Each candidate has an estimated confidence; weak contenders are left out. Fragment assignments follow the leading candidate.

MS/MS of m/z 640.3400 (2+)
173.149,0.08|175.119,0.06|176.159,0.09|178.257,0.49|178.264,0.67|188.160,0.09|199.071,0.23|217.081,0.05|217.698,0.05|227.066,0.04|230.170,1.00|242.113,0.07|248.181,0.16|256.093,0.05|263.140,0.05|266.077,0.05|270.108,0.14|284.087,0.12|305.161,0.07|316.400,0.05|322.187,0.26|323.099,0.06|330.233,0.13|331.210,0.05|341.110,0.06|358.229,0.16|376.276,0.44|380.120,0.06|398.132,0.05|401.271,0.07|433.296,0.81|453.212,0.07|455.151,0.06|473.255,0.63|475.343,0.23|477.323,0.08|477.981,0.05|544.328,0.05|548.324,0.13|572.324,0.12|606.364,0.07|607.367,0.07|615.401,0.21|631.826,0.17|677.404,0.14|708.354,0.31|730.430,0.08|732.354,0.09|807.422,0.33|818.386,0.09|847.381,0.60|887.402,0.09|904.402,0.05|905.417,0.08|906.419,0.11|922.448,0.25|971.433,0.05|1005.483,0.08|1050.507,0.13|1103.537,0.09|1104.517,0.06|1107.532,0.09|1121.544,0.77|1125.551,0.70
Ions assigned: 376.276 -> y(1), 433.296 -> y(2), 548.324 -> y(3), 708.354 -> y(4), 807.422 -> y(5), 922.448 -> y(6), 358.229 -> b(1), 473.255 -> b(2), 572.324 -> b(3), 732.354 -> b(4), 847.381 -> b(5), 904.402 -> b(6), 905.417 -> y(6)-NH3, 453.212 -> y(6)-NH3(2+), 330.233 -> a(1), 544.328 -> a(3), 631.826 -> precursor-NH3(2+), 230.170 -> whole tag
Putative peptide: [+229.1629]-QDVC[+57.0215]DGK[+229.1629], 0.99
Theoretical neutral mass: 1278.6644 Da; Error: +0.8 ppm; Matched intensity: 46%; Cleavages seen: 6 of 6; Neutral mass: 1278.665 Da; Order not shown by the fragments: none

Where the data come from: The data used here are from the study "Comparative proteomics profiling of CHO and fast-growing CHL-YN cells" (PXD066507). Biological source: Cricetulus griseus. The sample: tmt channels: CHO-K1-IgG cells, CHL-YN-IgG cells, lung tissue (triplicates); fraction: 23. Peptides were produced with trypsin as the protease. Data were collected with HCD fragmentation on Orbitrap Fusion Lumos.